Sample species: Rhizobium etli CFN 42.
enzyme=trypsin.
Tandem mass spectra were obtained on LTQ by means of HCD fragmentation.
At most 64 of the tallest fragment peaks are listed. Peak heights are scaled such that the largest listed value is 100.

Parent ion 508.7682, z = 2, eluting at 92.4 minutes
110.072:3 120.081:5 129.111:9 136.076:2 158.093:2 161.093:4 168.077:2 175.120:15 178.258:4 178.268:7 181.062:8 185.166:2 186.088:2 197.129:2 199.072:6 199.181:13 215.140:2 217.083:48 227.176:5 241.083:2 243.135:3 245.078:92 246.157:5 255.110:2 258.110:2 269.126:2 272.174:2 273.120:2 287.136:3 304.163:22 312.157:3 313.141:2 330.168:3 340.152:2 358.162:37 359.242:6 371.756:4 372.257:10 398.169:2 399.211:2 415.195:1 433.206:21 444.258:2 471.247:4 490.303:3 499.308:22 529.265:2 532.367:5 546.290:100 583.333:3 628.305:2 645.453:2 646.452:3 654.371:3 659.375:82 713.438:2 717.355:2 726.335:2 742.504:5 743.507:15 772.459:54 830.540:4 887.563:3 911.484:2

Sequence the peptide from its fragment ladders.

The precursor has m/z 508.7682 and charge 2+, which gives a neutral mass of 1015.522 Da.

y ladder from the C-terminus, baseline water + proton = 19.018:
y1 175.120: +156.102 = R
y2 304.163: +129.043 = E
y3 433.206: +129.043 = E
y4 546.290: +113.084 = L/I
y5 659.375: +113.085 = L/I
y6 772.459: +113.084 = L/I
Gap from the last y ion to MH+: 244.07 = maybe D + E, or M(+15.99) + P; order not shown

b ions, from the N-terminus, starting at a proton (1.007):
b2 245.078: +244.071 = maybe D + E, or M(+15.99) + P; order not shown
b3 358.162: +113.084 = L/I
b4 471.247: +113.085 = L/I

Combined: <244.071>LLLEER. These steps give only the mass of each gap. L is written for L/I.

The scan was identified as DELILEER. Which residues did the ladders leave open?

- DE: calculated 244.070, observed 244.071
Whole peptide: calculated 1015.519 Da, measured 1015.522.

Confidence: very high
Peak identities:
  158.09 y1-NH3+
  175.12 y1+
  199.18 LI-CO internal
  215.14 EL-CO internal
  217.08 a2+
  227.18 LI internal
  243.14 EL internal
  245.08 b2+
  287.14 y2-NH3+
  304.16 y2+
  330.17 a3+
  340.15 b3-H2O+
  358.16 b3+
  415.20 y3-H2O+
  433.21 y3+
  471.25 b4+
  529.27 y4-NH3+
  546.29 y4+
  659.38 y5+
  772.46 y6+